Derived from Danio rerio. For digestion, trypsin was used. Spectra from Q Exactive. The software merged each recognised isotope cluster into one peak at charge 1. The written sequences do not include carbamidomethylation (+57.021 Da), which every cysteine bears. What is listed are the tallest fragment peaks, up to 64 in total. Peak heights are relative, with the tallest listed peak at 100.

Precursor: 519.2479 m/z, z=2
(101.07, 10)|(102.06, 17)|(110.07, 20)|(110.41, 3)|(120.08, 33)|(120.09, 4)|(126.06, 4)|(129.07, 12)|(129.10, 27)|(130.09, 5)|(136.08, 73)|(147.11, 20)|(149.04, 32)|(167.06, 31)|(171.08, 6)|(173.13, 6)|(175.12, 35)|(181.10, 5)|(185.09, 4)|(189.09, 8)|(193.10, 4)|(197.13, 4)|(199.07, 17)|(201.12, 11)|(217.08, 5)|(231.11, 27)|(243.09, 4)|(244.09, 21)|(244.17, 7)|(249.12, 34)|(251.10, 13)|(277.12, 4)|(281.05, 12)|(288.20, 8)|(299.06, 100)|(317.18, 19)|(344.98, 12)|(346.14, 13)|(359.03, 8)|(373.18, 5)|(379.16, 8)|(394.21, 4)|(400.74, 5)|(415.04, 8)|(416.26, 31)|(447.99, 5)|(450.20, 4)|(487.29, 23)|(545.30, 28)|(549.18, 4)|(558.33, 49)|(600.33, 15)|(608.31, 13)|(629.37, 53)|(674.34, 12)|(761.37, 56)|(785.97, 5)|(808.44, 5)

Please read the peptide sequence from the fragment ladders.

Converting the precursor at m/z 519.2479 (2+) to neutral mass gives 1036.481 Da.

Stepping through the y ions from the C-terminus, beginning from water plus a proton (19.018):
y1 175.12: +156.10 = R
y2 288.20: +113.08 = L/I
y3 416.26: +128.06 = Q
y4 545.30: +129.04 = E
y5 674.34: +129.04 = E
y6 761.37: +87.03 = S
MH+ - last y ion: 276.12 = maybe E + F; order not shown

Together the steps give <gap 276.12>SEEQLR, with each open stretch written as its mass. Leu and Ile weigh the same, so both are written L.

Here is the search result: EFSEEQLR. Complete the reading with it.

EF accounts for the 276.12 gap (calc. 276.111).
Whole peptide: calculated 1036.483 Da, measured 1036.481.

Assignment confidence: 99%
Assigned peaks: 101.07 -> imm(Q), 102.06 -> a1, 120.08 -> imm(F), 175.12 -> y1, 249.12 -> a2, 277.12 -> b2, 288.20 -> y2, 346.14 -> b3-H2O, 416.26 -> y3, 545.30 -> y4, 674.34 -> y5, 761.37 -> y6